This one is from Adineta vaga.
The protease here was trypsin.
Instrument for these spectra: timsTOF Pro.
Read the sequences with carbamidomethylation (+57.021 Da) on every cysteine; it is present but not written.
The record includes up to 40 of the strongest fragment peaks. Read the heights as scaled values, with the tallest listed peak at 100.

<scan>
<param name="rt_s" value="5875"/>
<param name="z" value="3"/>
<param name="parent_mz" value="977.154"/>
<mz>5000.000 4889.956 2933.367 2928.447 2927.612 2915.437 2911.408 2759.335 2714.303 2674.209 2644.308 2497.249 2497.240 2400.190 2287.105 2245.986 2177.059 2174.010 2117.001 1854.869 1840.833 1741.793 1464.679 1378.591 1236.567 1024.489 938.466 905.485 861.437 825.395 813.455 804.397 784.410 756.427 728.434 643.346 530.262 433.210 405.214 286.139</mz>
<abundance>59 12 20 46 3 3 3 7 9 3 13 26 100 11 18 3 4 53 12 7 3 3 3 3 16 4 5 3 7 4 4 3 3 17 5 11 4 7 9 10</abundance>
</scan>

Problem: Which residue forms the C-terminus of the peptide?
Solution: Residue: arginine (R).

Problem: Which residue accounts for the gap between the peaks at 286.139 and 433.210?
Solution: The gap is 147.071, which matches phenylalanine (F), residue mass 147.068.

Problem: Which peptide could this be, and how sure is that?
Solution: GLDFPLIGYVINYDLPDSSDFYIHR (almost certain, 99%)

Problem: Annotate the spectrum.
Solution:
y8: 1024.49
y10: 1236.57
y12: 1464.68
y14: 1741.79
y15: 1854.87
y17: 2117.00
y18: 2174.01
y19: 2287.11
y20: 2400.19
y21: 2497.24
y22: 2644.31
y23: 2759.34
b3: 286.14
b4: 433.21
b5: 530.26
b6: 643.35
b7: 756.43
b8: 813.46
b20-H2O: 2177.06
a4: 405.21
a7: 728.43

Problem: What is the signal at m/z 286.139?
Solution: m/z 286.139: b3, the first 3 residues (GLD), charge 1+.

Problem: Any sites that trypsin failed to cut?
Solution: Zero missed sites.

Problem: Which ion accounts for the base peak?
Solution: Assignment for m/z 2497.240: y21, i.e. the last 21 residues (PLIGYVINYDLPDSSDFYIHR), charge 1+.

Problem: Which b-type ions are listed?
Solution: b3, b4, b5, b6, b7 and b8.